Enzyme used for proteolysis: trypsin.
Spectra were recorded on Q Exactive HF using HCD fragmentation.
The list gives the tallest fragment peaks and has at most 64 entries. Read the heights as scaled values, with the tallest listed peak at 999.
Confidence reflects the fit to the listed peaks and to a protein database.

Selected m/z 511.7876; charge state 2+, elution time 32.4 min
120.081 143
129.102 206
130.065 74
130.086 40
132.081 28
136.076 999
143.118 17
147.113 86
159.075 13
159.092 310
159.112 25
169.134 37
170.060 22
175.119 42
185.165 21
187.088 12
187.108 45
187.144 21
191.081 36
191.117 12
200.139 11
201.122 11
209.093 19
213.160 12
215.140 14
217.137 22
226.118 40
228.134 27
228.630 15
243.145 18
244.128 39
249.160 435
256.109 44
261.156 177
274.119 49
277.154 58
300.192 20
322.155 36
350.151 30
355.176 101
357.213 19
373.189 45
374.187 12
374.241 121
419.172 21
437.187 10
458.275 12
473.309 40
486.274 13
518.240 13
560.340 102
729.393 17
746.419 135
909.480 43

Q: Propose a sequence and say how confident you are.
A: IYWSVLNK, near certain

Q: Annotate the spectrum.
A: 129.10 is y1-H2O; 130.09 is y1-NH3; 136.08 is imm. Y; 147.11 is y1; 159.09 is imm. W; 159.11 is int. SV-CO; 185.17 is int. VL-CO; 187.11 is int. SV; 200.14 is int. LN-CO; 213.16 is int. VL; 228.13 is int. LN; 243.15 is y2-H2O; 244.13 is y2-NH3; 249.16 is a2; 256.11 is int. WS-H2O; 261.16 is y2; 274.12 is int. WS; 277.15 is b2; 300.19 is int. SVL; 322.16 is int. YW-CO; 350.15 is int. YW; 355.18 is int. WSV-H2O; 357.21 is y3-NH3; 373.19 is int. WSV; 374.24 is y3; 473.31 is y4; 486.27 is int. WSVL; 560.34 is y5; 729.39 is y6-NH3; 746.42 is y6; 909.48 is y7

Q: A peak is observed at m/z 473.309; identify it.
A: For m/z 473.309, the assignment is y4: the last 4 residues (VLNK), charge 1+.

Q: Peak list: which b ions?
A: b2.